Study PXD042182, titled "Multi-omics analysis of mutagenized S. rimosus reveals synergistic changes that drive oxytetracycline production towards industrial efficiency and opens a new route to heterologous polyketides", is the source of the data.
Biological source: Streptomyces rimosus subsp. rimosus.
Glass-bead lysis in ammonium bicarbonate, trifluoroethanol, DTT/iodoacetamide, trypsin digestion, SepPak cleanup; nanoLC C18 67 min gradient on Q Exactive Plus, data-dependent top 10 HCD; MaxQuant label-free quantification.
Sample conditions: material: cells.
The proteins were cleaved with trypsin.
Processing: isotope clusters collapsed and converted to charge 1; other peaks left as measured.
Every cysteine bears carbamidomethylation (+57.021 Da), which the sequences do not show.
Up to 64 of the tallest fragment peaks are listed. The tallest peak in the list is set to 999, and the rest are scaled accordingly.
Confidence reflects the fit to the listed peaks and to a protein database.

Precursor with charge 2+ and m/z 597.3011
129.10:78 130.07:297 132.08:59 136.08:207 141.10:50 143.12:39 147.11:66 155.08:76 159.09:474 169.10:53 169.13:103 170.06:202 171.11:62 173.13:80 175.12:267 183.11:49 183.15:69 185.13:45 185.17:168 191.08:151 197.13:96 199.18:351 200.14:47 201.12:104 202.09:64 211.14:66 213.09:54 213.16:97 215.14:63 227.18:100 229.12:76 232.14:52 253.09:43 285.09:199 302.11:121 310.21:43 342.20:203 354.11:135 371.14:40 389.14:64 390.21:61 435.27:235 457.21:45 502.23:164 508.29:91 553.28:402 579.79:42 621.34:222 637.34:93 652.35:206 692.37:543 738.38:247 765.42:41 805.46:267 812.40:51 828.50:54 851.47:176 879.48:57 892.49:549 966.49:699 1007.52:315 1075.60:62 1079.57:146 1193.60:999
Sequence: WDSLAADFLR
Assignment confidence: confident
Modifications: none
Calculated mass: 1192.5877 Da
Mass error: -0.0 ppm
Backbone bonds with an ion: 7 of 9
Source protein: Zeta-carotene-forming phytoene desaturase (carA2, A0ABY3YWC2)
Position in protein: 129-138
Organism: Streptomyces rimosus
Precursor neutral mass: 1192.588 Da
Labelled peaks: imm. W at 159.09, y1 at 175.12, b2 at 302.11, b3-H2O at 371.14, b3 at 389.14, y3 at 435.27, b4 at 502.23, y5 at 621.34, y6 at 692.37, y7 at 805.46, y8 at 892.49, y9 at 1007.52, precursor at 1193.60